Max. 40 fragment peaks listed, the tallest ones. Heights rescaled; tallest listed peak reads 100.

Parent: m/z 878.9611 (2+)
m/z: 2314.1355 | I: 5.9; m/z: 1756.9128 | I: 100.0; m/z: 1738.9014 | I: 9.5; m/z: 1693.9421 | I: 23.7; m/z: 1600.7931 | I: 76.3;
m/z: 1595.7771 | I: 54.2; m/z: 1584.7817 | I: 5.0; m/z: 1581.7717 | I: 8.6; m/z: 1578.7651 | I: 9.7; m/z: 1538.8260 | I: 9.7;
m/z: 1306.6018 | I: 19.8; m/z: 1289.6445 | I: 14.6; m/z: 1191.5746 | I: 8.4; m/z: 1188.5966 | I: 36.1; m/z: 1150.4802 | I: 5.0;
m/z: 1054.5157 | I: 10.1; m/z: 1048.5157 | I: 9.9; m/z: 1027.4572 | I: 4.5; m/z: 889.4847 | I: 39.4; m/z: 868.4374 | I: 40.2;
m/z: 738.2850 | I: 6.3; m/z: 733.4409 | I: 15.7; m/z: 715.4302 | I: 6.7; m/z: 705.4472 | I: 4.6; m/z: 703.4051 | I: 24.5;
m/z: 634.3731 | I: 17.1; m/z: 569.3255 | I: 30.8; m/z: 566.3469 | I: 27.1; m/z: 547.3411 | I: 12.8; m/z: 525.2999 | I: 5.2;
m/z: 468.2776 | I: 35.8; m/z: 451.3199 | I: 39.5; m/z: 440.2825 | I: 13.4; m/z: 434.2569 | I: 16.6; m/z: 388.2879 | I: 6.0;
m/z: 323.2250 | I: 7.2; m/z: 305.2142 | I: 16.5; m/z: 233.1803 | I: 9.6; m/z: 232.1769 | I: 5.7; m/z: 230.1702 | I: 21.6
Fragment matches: 451.32 [y(1) +K[TMTpro]], 566.35 [y(2) +D], 703.41 [y(3) +H], 889.48 [y(4) +W], 1188.60 [y(7) +PSD], 1289.64 [y(8) +T], 468.28 [b(1) +[TMTpro]-Y], 569.33 [b(2) +T], 868.44 [b(5) +PSD], 1054.52 [b(6) +W], 1191.57 [b(7) +H], 1306.60 [b(8) +D], 440.28 [a(1)], 1756.91 [prec], 738.29 [internal-PSDWHD], 305.21 [tag ion]
ID: [TMTpro]-YTPSDWHDK[TMTpro] (confident, 99%)
Formula: C68[13C]14H119N15[15N]4O23 | Calculated monoisotopic mass: 1755.9077 Da | Precursor error: -0.0 ppm | Share of listed intensity explained: 57% | Measured neutral mass: 1755.908 Da | Order not fixed by the main ion series: P3-D5

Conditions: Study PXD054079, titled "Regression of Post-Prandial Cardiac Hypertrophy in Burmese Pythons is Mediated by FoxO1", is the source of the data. The biological material was derived from Python bivittatus. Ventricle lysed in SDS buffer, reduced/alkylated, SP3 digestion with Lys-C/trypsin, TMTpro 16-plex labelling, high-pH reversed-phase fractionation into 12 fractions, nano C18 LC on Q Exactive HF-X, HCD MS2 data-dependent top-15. Cleaved with trypsin. Data acquired on Q Exactive HF-X. Peaks come from MaxQuant's processed lists, in which most multiply charged fragments are given as 1+.